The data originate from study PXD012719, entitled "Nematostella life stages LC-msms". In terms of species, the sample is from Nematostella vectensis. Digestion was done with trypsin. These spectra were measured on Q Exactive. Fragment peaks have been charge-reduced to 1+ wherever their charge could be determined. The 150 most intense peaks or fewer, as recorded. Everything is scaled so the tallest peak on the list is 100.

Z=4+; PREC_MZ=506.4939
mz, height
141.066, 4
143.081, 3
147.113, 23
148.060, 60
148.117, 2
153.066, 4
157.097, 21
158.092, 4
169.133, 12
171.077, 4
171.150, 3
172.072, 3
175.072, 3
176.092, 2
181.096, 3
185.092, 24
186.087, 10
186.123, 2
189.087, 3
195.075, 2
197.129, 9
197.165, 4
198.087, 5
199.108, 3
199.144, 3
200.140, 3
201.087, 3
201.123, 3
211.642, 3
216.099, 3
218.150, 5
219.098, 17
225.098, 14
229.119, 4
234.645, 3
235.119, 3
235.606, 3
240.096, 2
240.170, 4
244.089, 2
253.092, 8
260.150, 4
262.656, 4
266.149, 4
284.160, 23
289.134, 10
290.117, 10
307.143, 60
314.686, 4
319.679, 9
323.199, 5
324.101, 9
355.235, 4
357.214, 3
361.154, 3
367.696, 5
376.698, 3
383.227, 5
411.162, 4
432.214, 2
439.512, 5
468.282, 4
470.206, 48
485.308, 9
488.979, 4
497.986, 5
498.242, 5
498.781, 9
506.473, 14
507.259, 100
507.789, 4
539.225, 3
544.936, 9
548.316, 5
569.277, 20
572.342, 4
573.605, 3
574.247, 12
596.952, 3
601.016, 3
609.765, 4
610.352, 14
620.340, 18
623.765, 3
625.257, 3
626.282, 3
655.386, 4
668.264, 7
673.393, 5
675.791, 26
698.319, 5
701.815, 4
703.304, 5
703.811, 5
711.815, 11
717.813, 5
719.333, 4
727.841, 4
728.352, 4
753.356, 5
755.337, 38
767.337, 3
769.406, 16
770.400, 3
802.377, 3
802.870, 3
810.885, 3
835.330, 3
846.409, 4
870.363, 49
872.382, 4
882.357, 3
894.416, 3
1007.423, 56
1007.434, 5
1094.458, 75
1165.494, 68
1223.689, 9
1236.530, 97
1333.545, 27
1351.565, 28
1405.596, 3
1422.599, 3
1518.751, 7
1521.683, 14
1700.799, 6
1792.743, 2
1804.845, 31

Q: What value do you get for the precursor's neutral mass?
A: Evaluating 4 × (m/z − 1.00728) gives 2021.946 Da.

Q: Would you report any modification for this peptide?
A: Yes, it has carbamidomethylation on C17.

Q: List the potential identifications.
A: KKLDSTNAASHDGEVYC[+57.0215]K
Reliability: almost certain

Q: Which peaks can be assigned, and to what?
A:
147.113 y1
307.143 y2
470.206 y3
235.606 y3²⁺
569.277 y4
698.319 y5
755.337 y6
870.363 y7
1007.423 y8
1094.458 y9
1165.494 y10
1236.530 y11
675.791 y12²⁺
485.308 b4
572.342 b5
673.393 b6
727.841 b14²⁺
626.282 b17³⁺
289.134 y2-H2O
290.117 y2-NH3
539.225 y9-NH3²⁺
574.247 y10-H2O²⁺
609.765 y11-H2O²⁺
1333.545 y12-NH3
240.170 b2-NH3
468.282 b4-NH3
234.645 b4-NH3²⁺
655.386 b6-H2O
719.333 b14-NH3²⁺
143.081 int(AA)
158.092 int(NA-CO)
171.077 int(ST-H2O)
186.087 int(NA)
189.087 int(ST)
198.087 int(TN-H2O)
201.123 int(LD-CO)
216.099 int(TN)
225.098 int(SH)
229.119 int(LD)
253.092 int(HD)
324.101 int(YC[+57.0215])
357.214 int(KLD)
411.162 int(ASHD)
148.117 y1 iso1

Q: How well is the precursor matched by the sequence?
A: The computed m/z is 506.4942; the error is therefore -0.6 ppm.

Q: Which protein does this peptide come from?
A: LIM zinc-binding domain-containing protein (NEMVEDRAFT_v1g214299, A7SLW0), residues 36 to 53; it is shared, with other genes numbering 2.

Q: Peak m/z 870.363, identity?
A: The peak at m/z 870.363 belongs to y7, i.e. the last 7 residues (DGEVYCK), charge 1+.

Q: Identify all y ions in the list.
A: y1, y2, y3, y4, y5, y6, y7, y8, y9, y10, y11 and y12.